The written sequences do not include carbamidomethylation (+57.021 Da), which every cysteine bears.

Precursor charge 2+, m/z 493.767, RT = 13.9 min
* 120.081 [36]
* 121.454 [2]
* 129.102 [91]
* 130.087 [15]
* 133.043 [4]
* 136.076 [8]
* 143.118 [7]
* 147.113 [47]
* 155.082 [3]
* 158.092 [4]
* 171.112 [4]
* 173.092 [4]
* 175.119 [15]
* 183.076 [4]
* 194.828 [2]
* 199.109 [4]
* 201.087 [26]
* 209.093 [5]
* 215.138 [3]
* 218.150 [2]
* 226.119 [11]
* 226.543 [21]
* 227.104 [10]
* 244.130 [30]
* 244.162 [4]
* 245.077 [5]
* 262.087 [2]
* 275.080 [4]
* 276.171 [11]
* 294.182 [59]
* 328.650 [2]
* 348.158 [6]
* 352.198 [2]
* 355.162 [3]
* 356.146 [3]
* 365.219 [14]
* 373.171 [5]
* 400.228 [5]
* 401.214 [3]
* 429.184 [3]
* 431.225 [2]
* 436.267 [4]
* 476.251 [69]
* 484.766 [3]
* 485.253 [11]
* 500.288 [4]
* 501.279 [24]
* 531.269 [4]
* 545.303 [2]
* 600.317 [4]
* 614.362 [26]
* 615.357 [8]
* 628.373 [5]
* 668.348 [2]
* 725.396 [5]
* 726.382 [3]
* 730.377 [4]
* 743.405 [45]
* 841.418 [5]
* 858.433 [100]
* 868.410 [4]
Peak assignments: b(2)-H2O at 226.119; b(2)-NH3 at 227.104; b(2) at 244.130; b(3)-H2O at 355.162; b(3)-NH3 at 356.146; b(3) at 373.171; y(3) at 400.228; precursor-H2O++ at 484.766; precursor-NH3++ at 485.253; y(4) at 501.279; y(5) at 614.362; b(6)-H2O at 725.396; b(6)-NH3 at 726.382; b(6) at 743.405; y(7) at 858.433
Peptide: KDEITRPQ (0.99)
Mods: none
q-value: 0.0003
Protein: 4Fe-4S dicluster domain-containing protein (CBS1_09600, A0ABX5QU33)
Precursor neutral mass: 985.519 Da

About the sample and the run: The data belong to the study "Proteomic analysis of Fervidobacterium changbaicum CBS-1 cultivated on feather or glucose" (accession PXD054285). The sample originates from Fervidobacterium changbaicum. Protease: trypsin. Tandem mass spectra were obtained on Orbitrap Exploris 480.